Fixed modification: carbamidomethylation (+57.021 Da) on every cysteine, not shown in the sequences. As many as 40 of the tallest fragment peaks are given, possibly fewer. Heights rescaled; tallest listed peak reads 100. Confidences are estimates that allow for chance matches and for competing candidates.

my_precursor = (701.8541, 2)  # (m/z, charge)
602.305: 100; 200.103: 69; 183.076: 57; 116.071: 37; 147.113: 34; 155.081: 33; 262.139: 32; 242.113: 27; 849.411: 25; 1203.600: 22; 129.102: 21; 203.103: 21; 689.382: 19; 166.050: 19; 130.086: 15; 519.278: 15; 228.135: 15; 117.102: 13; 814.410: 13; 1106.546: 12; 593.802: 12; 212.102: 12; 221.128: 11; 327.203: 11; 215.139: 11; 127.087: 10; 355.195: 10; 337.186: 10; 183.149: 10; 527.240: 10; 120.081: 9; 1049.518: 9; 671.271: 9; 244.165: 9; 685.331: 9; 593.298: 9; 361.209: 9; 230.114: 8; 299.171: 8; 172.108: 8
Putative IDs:
1. AQPGSLCGLSAVDK 0.99
Modified residues: only the fixed ones; Molecular formula: C58H99N17O21S; Bond coverage: 8 of 13; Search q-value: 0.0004; Protein match: Alpha-2-macroglobulin (LOC106580921, A0A1S3NRT6); Position in protein: 605-618; Organism: Salmo salar; Specificity: one end was not made by the enzyme; Residues whose order the peaks leave open: A1-Q2, G4-L6, G8-L9, S10-A11
Fragment ions:
147.11	y1
262.14	y2
361.21	y3
519.28	y5
689.38	y7
849.41	y8
1106.55	y11
1203.60	y12
602.31	y12^2
200.10	b2
129.10	y1-H2O
130.09	y1-NH3
593.30	y12-H2O^2
183.08	b2-NH3
172.11	a2
127.09	internal PG-CO
155.08	internal PG
242.11	internal PGS
355.20	internal PGSL
593.80	y12-H2O^2 isotope

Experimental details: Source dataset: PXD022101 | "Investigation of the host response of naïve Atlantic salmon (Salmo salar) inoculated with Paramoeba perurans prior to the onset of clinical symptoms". The sample derives from Salmo salar. Enzyme used for proteolysis: trypsin. The mass spectrometer used was Q Exactive, with HCD as the fragmentation method.